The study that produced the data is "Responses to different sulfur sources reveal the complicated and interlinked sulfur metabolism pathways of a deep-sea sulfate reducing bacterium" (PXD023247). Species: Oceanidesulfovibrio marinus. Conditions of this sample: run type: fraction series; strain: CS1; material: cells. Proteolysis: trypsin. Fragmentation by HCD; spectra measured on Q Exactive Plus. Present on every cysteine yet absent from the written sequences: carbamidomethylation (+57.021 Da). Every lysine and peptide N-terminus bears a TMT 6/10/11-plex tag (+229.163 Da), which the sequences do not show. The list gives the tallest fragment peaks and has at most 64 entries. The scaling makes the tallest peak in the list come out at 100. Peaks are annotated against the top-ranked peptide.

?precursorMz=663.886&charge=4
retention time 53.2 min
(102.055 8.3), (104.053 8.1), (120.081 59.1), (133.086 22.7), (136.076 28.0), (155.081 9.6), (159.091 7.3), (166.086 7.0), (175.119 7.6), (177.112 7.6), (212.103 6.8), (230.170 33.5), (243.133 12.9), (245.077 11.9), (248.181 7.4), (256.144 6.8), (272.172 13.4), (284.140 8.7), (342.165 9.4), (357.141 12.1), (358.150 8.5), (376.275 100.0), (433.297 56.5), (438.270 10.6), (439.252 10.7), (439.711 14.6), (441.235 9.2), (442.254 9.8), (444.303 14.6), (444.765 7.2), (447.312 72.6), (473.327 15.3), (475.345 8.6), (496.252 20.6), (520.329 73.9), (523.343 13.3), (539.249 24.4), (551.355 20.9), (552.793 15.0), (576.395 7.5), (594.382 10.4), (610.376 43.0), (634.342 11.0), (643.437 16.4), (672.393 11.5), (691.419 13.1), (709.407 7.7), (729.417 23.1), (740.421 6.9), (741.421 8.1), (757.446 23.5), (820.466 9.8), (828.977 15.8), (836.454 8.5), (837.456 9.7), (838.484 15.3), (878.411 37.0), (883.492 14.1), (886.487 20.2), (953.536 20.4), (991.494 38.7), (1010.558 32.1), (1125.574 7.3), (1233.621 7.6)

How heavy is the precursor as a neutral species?
Taking the proton mass 1.00728 off the m/z and then multiplying by 4 gives 2651.515 Da.

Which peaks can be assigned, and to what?
376.275 [y1], 520.329 [y3], 433.297 [y2], 230.170 [cleaved tag], 1010.558 [b17++], 729.417 [b5], 953.536 [b16++], 828.977 [y13++], 444.303 [b2], 883.492 [b7], 523.343 [b3-H2O], 672.393 [b4], 820.466 [y13-NH3++], 102.055 [immonium E], 741.421 [b12++], 104.053 [immonium M], 212.103 [GPG internal]

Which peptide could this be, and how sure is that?
LTPMGPGISELRPVLDNLSGK (99%)